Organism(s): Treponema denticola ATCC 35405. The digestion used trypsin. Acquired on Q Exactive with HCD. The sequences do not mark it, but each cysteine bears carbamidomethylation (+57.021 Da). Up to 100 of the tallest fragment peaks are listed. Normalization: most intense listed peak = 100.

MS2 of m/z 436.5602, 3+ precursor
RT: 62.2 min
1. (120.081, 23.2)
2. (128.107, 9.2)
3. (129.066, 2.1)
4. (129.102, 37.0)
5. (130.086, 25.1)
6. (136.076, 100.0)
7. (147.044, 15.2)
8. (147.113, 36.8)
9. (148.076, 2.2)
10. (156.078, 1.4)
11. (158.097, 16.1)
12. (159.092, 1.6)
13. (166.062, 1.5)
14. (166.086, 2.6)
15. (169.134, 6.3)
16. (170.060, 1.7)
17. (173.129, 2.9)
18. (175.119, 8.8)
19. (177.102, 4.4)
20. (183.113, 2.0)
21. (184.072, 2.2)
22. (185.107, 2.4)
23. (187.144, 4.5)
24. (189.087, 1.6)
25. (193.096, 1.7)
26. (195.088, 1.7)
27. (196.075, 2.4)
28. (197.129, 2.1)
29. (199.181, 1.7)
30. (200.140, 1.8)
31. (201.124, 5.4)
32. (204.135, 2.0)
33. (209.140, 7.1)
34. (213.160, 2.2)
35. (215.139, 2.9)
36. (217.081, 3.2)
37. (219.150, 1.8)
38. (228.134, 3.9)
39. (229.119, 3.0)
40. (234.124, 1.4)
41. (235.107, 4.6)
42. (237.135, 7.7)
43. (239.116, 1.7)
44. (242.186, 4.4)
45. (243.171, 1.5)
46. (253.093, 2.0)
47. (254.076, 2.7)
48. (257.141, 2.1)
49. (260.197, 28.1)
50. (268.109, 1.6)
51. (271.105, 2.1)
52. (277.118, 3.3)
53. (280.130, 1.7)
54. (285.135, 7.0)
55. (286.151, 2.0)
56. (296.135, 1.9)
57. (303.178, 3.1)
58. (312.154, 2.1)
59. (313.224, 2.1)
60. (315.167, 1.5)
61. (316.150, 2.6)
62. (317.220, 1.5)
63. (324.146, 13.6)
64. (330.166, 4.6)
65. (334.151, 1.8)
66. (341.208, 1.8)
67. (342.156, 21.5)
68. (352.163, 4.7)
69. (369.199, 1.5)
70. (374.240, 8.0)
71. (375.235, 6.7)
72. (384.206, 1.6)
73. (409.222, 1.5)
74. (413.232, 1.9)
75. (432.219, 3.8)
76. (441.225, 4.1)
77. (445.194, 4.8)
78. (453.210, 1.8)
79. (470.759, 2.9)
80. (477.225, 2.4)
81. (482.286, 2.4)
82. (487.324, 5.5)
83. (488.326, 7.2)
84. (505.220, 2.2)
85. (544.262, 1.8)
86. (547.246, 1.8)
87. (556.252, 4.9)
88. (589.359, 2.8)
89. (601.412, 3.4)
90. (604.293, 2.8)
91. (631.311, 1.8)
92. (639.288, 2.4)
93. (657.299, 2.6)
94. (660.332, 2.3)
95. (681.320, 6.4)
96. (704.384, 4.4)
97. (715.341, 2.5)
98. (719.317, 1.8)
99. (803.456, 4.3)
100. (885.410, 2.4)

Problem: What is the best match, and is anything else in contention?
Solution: YGFHVDTIDLK
Conf.: almost certain, 99%

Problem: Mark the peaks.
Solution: 120.081: imm. F, 129.102: y1-H2O, 130.086: y1-NH3, 136.076: imm. Y, 147.113: y1, 193.096: a2, 242.186: y2-H2O, 243.171: y2-NH3, 260.197: y2, 312.154: DTI-H2O internal, 316.150: VDT internal, 330.166: DTI internal, 342.156: GFH internal, 352.163: HVD internal, 384.206: FHV internal, 441.225: GFHV internal, 445.194: DTID internal, 453.210: HVDT internal, 470.759: y8(2+), 477.225: a4, 505.220: b4, 589.359: y5, 604.293: b5, 704.384: y6, 719.317: b6, 803.456: y7

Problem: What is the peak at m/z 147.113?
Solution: The peak at m/z 147.113 is y1: the last residue (K), charge 1+.

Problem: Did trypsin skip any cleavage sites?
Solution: It has none.

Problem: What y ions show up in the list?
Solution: y1, y2, y5, y6, y7 and y8.

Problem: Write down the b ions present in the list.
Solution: b4, b5 and b6.